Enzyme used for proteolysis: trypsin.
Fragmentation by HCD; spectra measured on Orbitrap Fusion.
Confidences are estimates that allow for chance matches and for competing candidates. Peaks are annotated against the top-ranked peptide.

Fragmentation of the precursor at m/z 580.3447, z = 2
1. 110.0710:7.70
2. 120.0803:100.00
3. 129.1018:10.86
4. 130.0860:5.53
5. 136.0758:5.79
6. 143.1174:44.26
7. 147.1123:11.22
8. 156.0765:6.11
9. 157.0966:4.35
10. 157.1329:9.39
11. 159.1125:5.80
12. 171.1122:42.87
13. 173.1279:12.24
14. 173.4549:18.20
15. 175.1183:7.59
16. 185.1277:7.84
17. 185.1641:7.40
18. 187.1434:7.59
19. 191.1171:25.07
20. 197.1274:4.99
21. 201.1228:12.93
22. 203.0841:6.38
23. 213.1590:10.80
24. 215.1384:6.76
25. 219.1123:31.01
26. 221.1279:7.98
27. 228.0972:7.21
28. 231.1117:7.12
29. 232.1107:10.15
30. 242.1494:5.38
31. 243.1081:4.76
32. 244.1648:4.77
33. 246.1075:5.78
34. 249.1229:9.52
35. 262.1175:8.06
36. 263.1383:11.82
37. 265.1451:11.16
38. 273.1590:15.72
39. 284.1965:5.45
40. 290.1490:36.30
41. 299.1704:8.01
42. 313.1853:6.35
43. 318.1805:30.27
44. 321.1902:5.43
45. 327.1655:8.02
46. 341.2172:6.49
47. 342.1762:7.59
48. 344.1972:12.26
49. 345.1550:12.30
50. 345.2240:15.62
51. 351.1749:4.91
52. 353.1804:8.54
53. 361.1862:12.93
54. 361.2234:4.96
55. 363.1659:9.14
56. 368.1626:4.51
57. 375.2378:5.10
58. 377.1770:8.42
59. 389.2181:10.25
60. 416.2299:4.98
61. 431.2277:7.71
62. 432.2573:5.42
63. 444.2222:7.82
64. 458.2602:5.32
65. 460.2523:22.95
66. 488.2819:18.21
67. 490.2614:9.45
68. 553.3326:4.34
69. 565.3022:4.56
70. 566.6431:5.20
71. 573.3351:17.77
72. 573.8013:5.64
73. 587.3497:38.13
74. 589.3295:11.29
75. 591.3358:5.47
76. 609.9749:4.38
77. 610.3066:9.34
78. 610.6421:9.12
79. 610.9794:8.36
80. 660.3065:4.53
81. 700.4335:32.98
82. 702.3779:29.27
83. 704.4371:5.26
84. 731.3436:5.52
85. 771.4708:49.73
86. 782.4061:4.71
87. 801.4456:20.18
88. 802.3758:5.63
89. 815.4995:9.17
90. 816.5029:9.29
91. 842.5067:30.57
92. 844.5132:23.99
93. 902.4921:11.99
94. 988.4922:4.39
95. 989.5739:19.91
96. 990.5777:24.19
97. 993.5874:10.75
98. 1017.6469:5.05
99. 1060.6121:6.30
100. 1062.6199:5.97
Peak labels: 147.1123 is y(1) +K, 488.2819 is y(4) +NQV, 587.3497 is y(5) +V, 700.4335 is y(6) +I, 771.4708 is y(7) +A, 842.5067 is y(8) +A, 989.5739 is y(9) +F, 1060.6121 is y(10) +A, 171.1122 is b(2) +VA, 318.1805 is b(3) +F, 389.2181 is b(4) +A, 460.2523 is b(5) +A, 573.3351 is b(6) +I, 129.1018 is y(1)-H2O, 130.0860 is y(1)-NH3, 143.1174 is a(2), 361.2234 is a(4), 432.2573 is a(5), 284.1965 is internal AIV, 290.1490 is internal AFA, 342.1762 is internal VNQ, 361.1862 is internal AFAA, 120.0803 is immonium F, 990.5777 is y(9) isotope
Best match: VAFAAIVNQVK, almost certain
Formula: C54H90N14O14; Theoretical neutral mass: 1158.6761 Da; Precursor error: -1.1 ppm; Bonds covered: 8 of 10; Order taken from the database: N8-V10